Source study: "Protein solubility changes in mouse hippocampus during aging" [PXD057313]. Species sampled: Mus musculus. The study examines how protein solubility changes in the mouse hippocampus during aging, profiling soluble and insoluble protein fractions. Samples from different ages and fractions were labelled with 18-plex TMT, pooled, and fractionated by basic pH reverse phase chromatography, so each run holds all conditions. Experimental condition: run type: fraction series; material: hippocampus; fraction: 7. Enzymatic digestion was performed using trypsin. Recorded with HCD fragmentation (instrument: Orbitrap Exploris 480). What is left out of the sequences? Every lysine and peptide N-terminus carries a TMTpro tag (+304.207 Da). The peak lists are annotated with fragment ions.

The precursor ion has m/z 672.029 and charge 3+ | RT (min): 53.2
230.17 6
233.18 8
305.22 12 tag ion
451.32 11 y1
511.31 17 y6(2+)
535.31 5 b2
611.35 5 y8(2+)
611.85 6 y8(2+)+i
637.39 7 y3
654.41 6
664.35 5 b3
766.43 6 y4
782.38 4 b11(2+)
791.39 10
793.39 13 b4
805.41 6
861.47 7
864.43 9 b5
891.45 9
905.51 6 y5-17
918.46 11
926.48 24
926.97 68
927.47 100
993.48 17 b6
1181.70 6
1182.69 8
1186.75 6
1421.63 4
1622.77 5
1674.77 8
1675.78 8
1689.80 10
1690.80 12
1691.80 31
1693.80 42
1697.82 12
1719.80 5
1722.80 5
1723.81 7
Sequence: TEEEAEVREGEK
Est. probability: 0.99
Calculated mass: 2013.0512 Da
Bond coverage: 8 of 11
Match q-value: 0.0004
Protein: Pinin (Pnn, O35691)
Location: 365-376
Taxon: Mus musculus
Observed mass: 2013.065 Da